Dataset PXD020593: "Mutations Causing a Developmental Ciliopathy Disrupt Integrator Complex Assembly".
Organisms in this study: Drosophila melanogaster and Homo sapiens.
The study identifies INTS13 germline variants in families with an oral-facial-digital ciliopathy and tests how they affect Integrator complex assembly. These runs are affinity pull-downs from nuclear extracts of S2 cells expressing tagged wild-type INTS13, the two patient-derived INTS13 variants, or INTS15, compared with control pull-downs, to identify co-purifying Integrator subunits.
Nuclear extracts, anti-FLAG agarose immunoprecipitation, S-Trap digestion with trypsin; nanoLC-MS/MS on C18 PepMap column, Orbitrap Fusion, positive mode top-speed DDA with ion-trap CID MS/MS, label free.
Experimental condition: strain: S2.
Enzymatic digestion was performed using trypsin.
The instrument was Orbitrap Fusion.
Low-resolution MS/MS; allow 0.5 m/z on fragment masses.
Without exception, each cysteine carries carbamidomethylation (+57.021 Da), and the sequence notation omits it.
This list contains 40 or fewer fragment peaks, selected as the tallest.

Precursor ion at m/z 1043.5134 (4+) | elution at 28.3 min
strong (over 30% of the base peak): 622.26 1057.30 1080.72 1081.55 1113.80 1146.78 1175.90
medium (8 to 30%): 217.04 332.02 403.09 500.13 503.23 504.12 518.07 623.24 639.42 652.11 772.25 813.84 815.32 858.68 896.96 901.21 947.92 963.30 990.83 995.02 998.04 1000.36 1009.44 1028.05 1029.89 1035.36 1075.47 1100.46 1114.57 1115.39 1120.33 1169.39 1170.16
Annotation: 503.23 y5 | 815.32 y8 +IAK | 1000.36 y10 +NA | 858.68 y16 2+ | 1170.16 y21 2+ | 1028.05 y28 3+ | 1057.30 y29 3+ +S | 1113.80 y31 3+ +VA | 1146.78 y32 3+ +V | 1175.90 y33 3+ +S | 217.04 b2 +SE | 332.02 b3 +D | 403.09 b4 +A | 518.07 b5 +D | 500.13 b5-H2O | 1080.72 y30 3+ or b21-H2O 2+
Best match: SEDADESVVASGDVTIKEEESYDDKLIFVNAIAKPMAGK (high)
Modified residues: none; Molecular formula: C180H288N44O67S; Theoretical neutral mass: 4170.0202 Da; Precursor mass error: +1.0 ppm; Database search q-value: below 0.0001; Protein: H/ACA ribonucleoprotein complex subunit 2 (NHP2, Q9V3U2); Residues: 9-47; Taxon: Drosophila melanogaster; Observed mass: 4170.024 Da; Order not fixed by the main ion series: S1-E2, V9-A10, G12-E18, E19-D23, D24-V29, N30-A31, I32-K34, P35-K39